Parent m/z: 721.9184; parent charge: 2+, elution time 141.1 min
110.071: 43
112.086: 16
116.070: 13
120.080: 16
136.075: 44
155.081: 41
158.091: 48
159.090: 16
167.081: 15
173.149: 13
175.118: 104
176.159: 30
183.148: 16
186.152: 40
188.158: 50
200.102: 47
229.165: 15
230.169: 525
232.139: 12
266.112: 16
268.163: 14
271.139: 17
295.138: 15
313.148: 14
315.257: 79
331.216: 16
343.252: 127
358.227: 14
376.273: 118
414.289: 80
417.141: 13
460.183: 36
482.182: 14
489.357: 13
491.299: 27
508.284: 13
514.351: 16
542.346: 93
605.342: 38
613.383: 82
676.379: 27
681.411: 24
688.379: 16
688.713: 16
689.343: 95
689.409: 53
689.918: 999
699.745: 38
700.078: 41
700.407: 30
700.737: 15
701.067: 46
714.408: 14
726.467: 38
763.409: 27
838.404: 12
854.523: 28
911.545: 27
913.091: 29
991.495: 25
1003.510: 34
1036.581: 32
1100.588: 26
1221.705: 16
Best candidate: (tmt)-LAQALQGPLM(ox)R
Estimated confidence: high, 99%
Molecular formula: C60[13C]4H112N17[15N]O17S; Calculated mass: 1441.8278 Da; Mass error: -3.9 ppm; Intensity explained: 64%; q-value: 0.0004; Protein match: Malonyl-CoA decarboxylase, mitochondrial (Mlycd, Q920F5); Residues: 389-399; Species: Rattus norvegicus; Measured neutral mass: 1441.822 Da
Interpreted peaks:
175.118,y1 +R
1100.588,y10
343.252,b1 +(tmt)-L
414.289,b2 +A
542.346,b3 +Q
613.383,b4 +A
726.467,b5 +L
854.523,b6 +Q
911.545,b7 +G
158.091,y1-NH3
1036.581,y10-CH4SO
315.257,a1
514.351,a3
689.918,prec-CH4SO^2
268.163,internal GPL
271.139,internal AQA
112.086,R-NH3 immonium
230.169,whole tag

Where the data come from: Species in the dataset: Mus musculus and Rattus norvegicus. Enzymatic digestion was performed using trypsin. Measured on Q Exactive HF.